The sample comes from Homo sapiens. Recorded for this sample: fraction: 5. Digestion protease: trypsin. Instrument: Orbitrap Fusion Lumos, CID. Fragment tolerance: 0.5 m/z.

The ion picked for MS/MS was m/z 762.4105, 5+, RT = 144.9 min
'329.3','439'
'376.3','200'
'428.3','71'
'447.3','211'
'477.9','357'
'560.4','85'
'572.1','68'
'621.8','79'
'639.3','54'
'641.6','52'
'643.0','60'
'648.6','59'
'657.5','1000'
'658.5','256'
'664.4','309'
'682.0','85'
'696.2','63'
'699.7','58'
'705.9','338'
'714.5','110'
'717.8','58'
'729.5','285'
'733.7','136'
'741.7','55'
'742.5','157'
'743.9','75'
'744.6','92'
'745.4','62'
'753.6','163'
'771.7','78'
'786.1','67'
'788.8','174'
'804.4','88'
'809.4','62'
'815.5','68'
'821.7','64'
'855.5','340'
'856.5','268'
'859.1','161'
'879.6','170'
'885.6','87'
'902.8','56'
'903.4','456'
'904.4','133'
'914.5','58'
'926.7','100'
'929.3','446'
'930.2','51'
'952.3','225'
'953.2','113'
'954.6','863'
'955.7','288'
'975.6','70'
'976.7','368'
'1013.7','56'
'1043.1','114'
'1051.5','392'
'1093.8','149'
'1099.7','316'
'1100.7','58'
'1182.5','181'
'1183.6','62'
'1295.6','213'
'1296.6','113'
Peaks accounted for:
329.3: y4++
376.3: y1
447.3: y2
477.9: b7++
560.4: y3
621.8: y9++
639.3: y4-H2O
657.5: y4
658.5: y4 iso1
714.5: a5
742.5: b5
753.6: y5-NH3
786.1: y12++
821.7: y13++
855.5: b6
879.6: b16++
885.6: y6
929.3: b17++
954.6: b7
955.7: b7 iso1
976.7: y17++
1051.5: b8
1182.5: b9
Sequence: (tmt)-IQDVGLVPMGGVM(ox)SGAVPAAAAQEAVEEDIPIAK(tmt)
Confidence: 65%
Not ruled out: (tmt)-IQDVGLVPM(ox)GGVMSGAVPAAAAQEAVEEDIPIAK(tmt) (prob. 30%)
Protein match: Large ribosomal subunit protein bL12m (MRPL12, P52815)
Protein positions: 92-125
Species: Homo sapiens
Measured neutral mass: 3807.016 Da